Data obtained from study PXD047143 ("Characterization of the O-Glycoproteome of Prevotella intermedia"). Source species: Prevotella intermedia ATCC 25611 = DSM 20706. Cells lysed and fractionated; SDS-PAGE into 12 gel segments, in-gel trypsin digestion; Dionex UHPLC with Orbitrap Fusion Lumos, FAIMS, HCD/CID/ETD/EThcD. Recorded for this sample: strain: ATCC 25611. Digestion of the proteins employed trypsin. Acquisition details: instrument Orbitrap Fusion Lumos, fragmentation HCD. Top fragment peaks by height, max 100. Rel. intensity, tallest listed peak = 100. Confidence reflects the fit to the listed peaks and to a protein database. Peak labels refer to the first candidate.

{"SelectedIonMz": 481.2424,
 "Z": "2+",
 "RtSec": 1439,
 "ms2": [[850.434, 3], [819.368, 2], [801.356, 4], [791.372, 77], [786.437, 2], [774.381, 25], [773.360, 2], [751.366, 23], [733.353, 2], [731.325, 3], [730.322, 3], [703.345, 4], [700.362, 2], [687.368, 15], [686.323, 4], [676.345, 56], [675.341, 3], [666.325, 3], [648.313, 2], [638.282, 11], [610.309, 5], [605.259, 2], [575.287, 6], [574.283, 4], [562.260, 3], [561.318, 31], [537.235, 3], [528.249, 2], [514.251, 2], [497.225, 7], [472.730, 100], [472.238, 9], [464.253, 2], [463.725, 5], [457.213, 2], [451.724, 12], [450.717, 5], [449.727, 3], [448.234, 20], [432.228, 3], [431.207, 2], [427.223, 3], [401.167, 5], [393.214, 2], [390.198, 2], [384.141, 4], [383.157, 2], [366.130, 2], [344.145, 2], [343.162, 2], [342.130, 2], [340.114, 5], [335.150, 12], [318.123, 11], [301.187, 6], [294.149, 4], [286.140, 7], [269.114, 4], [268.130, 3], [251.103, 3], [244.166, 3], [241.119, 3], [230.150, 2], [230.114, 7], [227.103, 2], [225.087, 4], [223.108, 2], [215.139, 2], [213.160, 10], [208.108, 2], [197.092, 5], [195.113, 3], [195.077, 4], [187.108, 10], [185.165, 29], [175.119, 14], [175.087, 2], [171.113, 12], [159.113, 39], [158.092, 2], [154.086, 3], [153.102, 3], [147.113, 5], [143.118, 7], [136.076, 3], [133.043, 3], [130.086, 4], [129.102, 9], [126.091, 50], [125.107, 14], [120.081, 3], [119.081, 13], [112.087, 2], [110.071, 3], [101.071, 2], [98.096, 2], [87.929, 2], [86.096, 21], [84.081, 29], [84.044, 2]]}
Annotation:
175.119 → y1 +R
335.150 → y2 +C(cam)
448.234 → y3 +I
561.318 → y4 +L
676.345 → y5 +D
791.372 → y6 +D
171.113 → b1 +(ac)-K
286.140 → b2 +D
401.167 → b3 +D
514.251 → b4 +L
158.092 → y1-NH3
318.123 → y2-NH3
431.207 → y3-NH3
773.360 → y6-H2O
268.130 → b2-H2O
269.114 → b2-NH3
383.157 → b3-H2O
384.141 → b3-NH3
497.225 → b4-NH3
610.309 → b5-NH3
143.118 → a1
472.238 → precursor-H2O++
472.730 → precursor-NH3++
344.145 → internal DDL
84.081 → imm(K-NH3)
86.096 → imm(L/I)
112.087 → imm(R-NH3)
133.043 → imm(C(cam))
Best match: (ac)-KDDLIC(cam)R, 0.90
Modified residues: acetylation on the N-terminus and carbamidomethylation on C6 | Calculated monoisotopic mass: 960.4699 Da | Precursor mass error: +0.4 ppm | Matched intensity: 51% | Bonds covered: 6 of 6 | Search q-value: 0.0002 | Neutral mass: 960.470 Da